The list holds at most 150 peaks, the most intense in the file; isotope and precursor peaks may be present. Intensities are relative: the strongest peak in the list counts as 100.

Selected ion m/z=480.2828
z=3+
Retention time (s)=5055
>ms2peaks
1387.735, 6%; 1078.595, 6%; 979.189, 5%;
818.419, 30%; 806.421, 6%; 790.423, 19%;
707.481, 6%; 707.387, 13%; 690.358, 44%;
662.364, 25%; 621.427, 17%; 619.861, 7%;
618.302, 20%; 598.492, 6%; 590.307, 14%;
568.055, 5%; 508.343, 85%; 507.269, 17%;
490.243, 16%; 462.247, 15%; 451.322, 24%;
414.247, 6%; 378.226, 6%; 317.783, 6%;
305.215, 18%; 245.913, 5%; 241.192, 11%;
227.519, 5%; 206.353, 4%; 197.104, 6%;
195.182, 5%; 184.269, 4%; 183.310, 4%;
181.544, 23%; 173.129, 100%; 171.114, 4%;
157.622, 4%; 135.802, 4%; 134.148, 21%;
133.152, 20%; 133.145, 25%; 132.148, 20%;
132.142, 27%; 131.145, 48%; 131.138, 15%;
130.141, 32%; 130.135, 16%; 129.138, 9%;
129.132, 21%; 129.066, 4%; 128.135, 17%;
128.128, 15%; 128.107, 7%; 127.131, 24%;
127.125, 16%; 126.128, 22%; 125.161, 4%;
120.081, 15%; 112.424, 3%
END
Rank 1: SLGRFEQLGK[+304.2071] [0.99]
Calculated monoisotopic mass: 1437.8265 Da
Precursor error: +0.1 ppm
Bonds covered: 6 of 9
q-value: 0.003
Source protein: Fibronectin type III and SPRY domain-containing protein 1 (Fsd1, Q7TPM6)
Location: 377-386
Precursor neutral mass: 1437.827 Da
Assignments:
- Imm-F, 120.081
- tag reporter, 126.128
- tag reporter, 127.125
- tag reporter, 127.131
- tag reporter, 128.128
- tag reporter, 128.135
- tag reporter, 129.132
- tag reporter, 129.138
- tag reporter, 130.135
- tag reporter, 130.141
- tag reporter, 131.138
- tag reporter, 131.145
- tag reporter, 132.142
- tag reporter, 132.148
- tag reporter, 133.145
- tag reporter, 133.152
- tag reporter, 134.148
- internal LG, 171.114
- a2, 173.129
- cleaved tag, 305.215
- b4, 414.247
- y1, 451.322
- internal GRFE, 490.243
- y2, 508.343
- y8 2+, 619.861
- y3, 621.427
- a6, 662.364
- b6, 690.358
- a7, 790.423
- b7, 818.419

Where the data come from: The sample was prepared from Mus musculus. For digestion, trypsin was used. Mass spectrometer used: Orbitrap Fusion.